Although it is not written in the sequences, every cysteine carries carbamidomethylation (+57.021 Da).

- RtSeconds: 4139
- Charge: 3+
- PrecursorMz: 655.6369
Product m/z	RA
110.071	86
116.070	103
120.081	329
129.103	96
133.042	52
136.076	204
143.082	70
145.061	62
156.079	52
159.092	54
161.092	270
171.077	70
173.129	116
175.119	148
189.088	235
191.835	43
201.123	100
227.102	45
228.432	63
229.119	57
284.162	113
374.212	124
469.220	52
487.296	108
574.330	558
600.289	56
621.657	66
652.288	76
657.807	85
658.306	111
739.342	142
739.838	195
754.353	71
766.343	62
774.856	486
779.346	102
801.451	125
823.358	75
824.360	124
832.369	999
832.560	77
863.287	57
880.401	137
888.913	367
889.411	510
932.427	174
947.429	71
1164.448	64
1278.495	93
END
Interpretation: TSIDAYDNFDNISLAQR and a sodium ion in place of a proton (+21.982 Da), position not fixed by the fragments
Probability correct: 90%
Organism: Rattus norvegicus
Matched peaks: 832.369 (y14^2+); 574.330 (y5); 889.411 (y15^2+ isotope); 774.856 (y13^2+); 888.913 (y15^2+); 120.081 (immonium F); 161.092 (a2); 189.088 (b2); 136.076 (immonium Y); 739.838 (y12^2+ isotope); 932.427 (y16^2+); 175.119 (y1); 739.342 (y12^2+); 880.401 (y15-NH3^2+); 801.451 (y7); 374.212 (y3); 173.129 (int SI-CO); 284.162 (b3-H2O); 658.306 (y11^2+ isotope); 487.296 (y4); 201.123 (int SI); 1278.495 (b11); 657.807 (y11^2+); 823.358 (y14-H2O^2+); 171.077 (b2-H2O); 1164.448 (b10); 766.343 (y13-NH3^2+); 229.119 (int ID); 600.289 (y10^2+)

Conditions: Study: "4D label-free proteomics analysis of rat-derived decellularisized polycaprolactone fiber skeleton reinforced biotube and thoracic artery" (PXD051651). The sample was taken from Rattus norvegicus. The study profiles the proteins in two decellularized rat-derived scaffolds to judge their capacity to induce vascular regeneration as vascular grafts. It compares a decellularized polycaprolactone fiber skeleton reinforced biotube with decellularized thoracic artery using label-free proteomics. Sample details: material: decellularized polycaprolactone fiber reinforced biotube. The digestion used trypsin. The instrument in this experiment was Orbitrap Fusion; ions were fragmented by HCD.